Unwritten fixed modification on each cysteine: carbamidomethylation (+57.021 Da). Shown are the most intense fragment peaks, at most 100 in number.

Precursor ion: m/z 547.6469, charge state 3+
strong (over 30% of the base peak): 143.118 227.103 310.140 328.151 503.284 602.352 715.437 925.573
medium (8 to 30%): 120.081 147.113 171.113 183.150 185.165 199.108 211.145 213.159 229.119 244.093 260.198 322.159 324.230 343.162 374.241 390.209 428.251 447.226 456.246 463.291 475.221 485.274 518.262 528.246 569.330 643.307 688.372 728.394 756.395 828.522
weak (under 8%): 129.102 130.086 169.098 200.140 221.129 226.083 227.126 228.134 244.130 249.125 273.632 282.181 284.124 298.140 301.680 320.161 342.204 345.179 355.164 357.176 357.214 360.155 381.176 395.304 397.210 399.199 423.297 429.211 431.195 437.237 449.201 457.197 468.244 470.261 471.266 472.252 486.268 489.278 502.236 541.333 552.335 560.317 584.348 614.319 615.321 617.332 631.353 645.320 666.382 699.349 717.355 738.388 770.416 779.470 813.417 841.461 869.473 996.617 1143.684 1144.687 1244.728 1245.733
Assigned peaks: immonium F (120.081), y(1)-H2O (129.102), y(1)-NH3 (130.086), a(2) (143.118), y(1) (147.113), int AP (169.098), b(2) (171.113), int LP-CO (183.150), int LV-CO (185.165), int PE-CO (199.108), int NI-CO (200.140), int LP (211.145), int LV (213.159), int TF-CO (221.129), int EN-H2O (226.083), int PE (227.103), int NI (228.134), int VE (229.119), int EN (244.093), int TF (249.125), y(2) (260.198), int APL (282.181), y(5)++ (301.680), int PET-H2O (310.140), int TFA (320.161), int PLL (324.230), int PET (328.151), int LVE (342.204), int VEN (343.162), int ENI (357.176), y(3)-NH3 (357.214), y(3) (374.241), b(4) (397.210), int PLLV (423.297), int LVEN (456.246), y(8)++ (463.291), int PETF (475.221), y(4)-H2O (485.274), y(4) (503.284), y(5)-H2O (584.348), y(5) (602.352), int PETFAP (643.307), int PLLVEN (666.382), y(6) (715.437), b(8) (813.417), y(7) (828.522), y(8) (925.573), y(9) (996.617), y(10) (1143.684), y(10) 13C (1144.687), y(11) (1244.728), y(11) 13C (1245.733)
Rank 1: GLPETFAPLLVENIK
Conf.: 99%
Chemical formula: C77H125N17O22
Calculated mass: 1639.9185 Da
Error: +0.2 ppm
Bonds covered: 12 of 14
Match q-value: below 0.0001
Source protein: Probable electron transfer flavoprotein subunit alpha (FUG_LOCUS511957, A0A2H3HMG7)
Position in protein: 100-114
Species: Gibberella zeae
Measured neutral mass: 1639.919 Da

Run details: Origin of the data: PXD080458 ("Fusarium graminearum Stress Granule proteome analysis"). The biological source of the sample is Fusarium graminearum. Stress granule-enriched fraction separated by SDS-PAGE; bands excised and trypsin digested; EASY-nLC-1000 with PepMap C18, 90 min gradient; Q Exactive, positive mode, data-dependent top-10 HCD. Proteolysis: trypsin. These spectra were measured on Q Exactive.